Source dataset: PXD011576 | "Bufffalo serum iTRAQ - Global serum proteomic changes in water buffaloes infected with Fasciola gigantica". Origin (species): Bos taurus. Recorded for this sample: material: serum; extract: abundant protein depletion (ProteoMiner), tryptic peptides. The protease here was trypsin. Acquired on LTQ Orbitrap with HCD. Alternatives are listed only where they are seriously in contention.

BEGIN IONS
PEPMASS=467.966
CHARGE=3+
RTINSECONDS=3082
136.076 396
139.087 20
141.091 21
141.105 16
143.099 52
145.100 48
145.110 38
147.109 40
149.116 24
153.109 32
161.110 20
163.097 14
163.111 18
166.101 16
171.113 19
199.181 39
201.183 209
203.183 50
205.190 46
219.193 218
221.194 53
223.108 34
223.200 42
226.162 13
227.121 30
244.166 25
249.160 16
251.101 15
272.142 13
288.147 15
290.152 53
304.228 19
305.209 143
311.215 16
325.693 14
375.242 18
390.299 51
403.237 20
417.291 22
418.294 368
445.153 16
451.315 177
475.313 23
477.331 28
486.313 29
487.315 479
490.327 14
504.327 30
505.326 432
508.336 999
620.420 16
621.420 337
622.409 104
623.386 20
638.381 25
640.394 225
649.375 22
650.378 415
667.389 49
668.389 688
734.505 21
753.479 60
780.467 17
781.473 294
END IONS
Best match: [iTRAQ8plex]-ISYIIGK[iTRAQ8plex] (99%)
Mods: an iTRAQ 8-plex tag on the N-terminus and an iTRAQ 8-plex tag on K7; Monoisotopic mass: 1400.8853 Da; Intensity explained: 76%; Cleavages seen: 6 of 6; Taxon: Bos taurus; Observed mass: 1400.876 Da
What each peak is: Y immonium at 136.076; int. IG at 171.113; int. SY-CO at 223.108; y(1) 2+ at 226.162; int. SY at 251.101; intact tag at 305.209; y(3) 2+ at 311.215; a(1) at 390.299; b(1) at 418.294; y(1) at 451.315; a(2) at 477.331; b(2)-H2O at 487.315; y(2)-H2O at 490.327; b(2) at 505.326; y(2) at 508.336; y(3) at 621.420; a(3) at 640.394; b(3)-H2O at 650.378; b(3) at 668.389; y(4) at 734.505; a(4) at 753.479; b(4) at 781.473